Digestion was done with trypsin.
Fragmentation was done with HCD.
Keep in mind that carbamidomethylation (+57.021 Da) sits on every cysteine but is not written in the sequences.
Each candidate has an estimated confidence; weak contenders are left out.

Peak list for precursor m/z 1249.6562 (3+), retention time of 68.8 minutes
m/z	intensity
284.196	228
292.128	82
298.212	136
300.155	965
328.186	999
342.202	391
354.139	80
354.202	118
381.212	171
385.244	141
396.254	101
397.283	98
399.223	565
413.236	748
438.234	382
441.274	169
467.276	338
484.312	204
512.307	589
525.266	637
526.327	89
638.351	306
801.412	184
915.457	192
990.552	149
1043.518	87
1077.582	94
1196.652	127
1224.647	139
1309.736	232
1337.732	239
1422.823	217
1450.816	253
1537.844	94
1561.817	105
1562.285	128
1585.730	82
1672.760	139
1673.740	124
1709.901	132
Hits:
- VLDLAIPVNRPGQLQSFLLSGN[Deamidated]QNQQNYLSGFSK (long shot, 25%)
- VLDLAIPVNRPGQLQSFLLSGNQN[Deamidated]QQNYLSGFSK (long shot, 25%)
- VLDLAIPVNRPGQLQSFLLSGNQNQ[Deamidated]QNYLSGFSK (long shot, 20%)
- VLDLAIPVNRPGQLQSFLLSGNQ[Deamidated]NQQNYLSGFSK (long shot, 15%)
Observed mass: 3745.947 Da
Ions assigned (first sequence):
284.196	228	n/a
292.128	82	int. SGF
298.212	136	int. LAI
300.155	965	int. DLA
328.186	999	b3
342.202	391	int. LDL
354.139	80	n/a
354.202	118	n/a
381.212	171	y3
385.244	141	n/a
396.254	101	n/a
397.283	98	n/a
399.223	565	n/a
413.236	748	int. LDLA
438.234	382	y4
441.274	169	b4
467.276	338	int. PVNR
484.312	204	a5
512.307	589	b5
525.266	637	y5
526.327	89	n/a
638.351	306	y6
801.412	184	y7
915.457	192	y8
990.552	149	n/a
1043.518	87	y9
1077.582	94	n/a
1196.652	127	n/a
1224.647	139	n/a
1309.736	232	n/a
1337.732	239	n/a
1422.823	217	n/a
1450.816	253	n/a
1537.844	94	n/a
1561.817	105	n/a
1562.285	128	n/a
1585.730	82	y14
1672.760	139	y15
1673.740	124	n/a
1709.901	132	n/a